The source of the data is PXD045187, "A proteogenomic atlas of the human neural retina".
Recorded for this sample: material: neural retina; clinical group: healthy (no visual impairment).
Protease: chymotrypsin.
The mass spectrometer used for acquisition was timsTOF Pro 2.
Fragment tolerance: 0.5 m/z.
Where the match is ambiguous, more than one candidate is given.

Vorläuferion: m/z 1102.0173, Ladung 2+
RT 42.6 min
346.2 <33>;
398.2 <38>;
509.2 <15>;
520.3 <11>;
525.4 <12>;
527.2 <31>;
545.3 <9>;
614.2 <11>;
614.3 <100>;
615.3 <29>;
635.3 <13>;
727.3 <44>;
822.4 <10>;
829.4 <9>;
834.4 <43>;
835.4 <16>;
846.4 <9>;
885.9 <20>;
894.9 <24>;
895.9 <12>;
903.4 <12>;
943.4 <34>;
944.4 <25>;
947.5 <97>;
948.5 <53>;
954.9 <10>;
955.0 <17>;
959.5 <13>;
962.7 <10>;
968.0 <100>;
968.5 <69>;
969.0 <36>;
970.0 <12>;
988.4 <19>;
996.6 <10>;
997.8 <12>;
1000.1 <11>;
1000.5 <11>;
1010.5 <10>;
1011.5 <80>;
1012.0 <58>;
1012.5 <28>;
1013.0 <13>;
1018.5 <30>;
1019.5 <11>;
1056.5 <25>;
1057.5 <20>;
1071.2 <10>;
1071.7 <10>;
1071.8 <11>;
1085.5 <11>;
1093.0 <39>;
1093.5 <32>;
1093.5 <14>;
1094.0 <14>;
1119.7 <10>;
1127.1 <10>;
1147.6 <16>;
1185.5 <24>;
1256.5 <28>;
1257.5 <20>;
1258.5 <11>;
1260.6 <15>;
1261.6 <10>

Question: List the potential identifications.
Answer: AKTAFDEAIAELDTLSEESY
Assignment confidence: 0.99

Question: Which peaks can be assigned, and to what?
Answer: 398.2: y3, 509.2: y4-18, 527.2: y4, 614.3: y5, 615.3: y5 13C, 727.3: y6, 834.4: b8, 835.4: b8 13C, 943.4: y8, 944.4: y8 13C, 947.5: b9, 948.5: b9 13C, 968.0: b18(2+), 1000.5: b10-18, 1011.5: b19(2+), 1018.5: b10, 1019.5: b10 13C, 1056.5: y9, 1057.5: y9 13C, 1093.0: p-18(2+), 1147.6: b11, 1185.5: y10, 1256.5: y11, 1257.5: y11 13C, 1260.6: b12, 1261.6: b12 13C

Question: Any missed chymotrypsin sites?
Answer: The missed-cleavage count is 3, with no cut after F5, L12 and L15.

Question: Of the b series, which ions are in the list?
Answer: b8, b9, b10, b11, b12, b18 and b19.